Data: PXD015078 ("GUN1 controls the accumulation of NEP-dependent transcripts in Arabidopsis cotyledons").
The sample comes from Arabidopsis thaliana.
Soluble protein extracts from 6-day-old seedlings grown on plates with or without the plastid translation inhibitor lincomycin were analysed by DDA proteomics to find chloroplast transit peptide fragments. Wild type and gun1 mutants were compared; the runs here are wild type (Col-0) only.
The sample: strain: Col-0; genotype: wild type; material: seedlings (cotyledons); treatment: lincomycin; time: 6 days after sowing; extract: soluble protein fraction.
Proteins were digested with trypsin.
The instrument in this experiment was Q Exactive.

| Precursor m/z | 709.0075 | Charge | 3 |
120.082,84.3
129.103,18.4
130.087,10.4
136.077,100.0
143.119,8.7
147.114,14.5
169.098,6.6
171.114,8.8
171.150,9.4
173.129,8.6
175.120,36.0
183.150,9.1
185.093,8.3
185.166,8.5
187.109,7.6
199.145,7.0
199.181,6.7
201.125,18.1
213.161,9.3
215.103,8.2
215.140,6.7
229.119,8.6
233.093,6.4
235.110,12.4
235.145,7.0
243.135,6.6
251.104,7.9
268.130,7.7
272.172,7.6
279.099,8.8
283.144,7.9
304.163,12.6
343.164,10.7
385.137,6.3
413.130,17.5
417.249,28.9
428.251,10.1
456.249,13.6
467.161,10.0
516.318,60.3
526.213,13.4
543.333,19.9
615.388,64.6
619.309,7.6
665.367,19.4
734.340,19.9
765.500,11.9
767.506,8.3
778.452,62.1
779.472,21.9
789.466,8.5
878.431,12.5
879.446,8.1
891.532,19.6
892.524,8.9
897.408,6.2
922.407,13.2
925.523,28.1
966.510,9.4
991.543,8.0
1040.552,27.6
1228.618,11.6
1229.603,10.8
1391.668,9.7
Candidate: YDPSTGIYGMDFYVVLER
Assignment confidence: 99%
Modifications: none
Theoretical neutral mass: 2123.9874 Da
Matched intensity: 63%
Cleavages seen: 11 of 17
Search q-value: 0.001
Neutral mass: 2124.001 Da
Order not fixed by the main ion series: Y1-D2, P3-I7, G9-M10
Annotated peaks:
175.120 → y1
304.163 → y2
417.249 → y3
516.318 → y4
615.388 → y5
778.452 → y6
925.523 → y7
1040.552 → y8
1228.618 → y10
1391.668 → y11
279.099 → b2
734.340 → b7
897.408 → b8
251.104 → a2
143.119 → int GI-28
171.114 → int GI
171.150 → int VV-28
185.093 → int PS
185.166 → int VL-28
199.145 → int VV
213.161 → int VL
215.140 → int LE-28
243.135 → int LE
343.164 → int PSTG
456.249 → int PSTGI
467.161 → int YGMD
619.309 → int PSTGIY
120.082 → imm F
136.077 → imm Y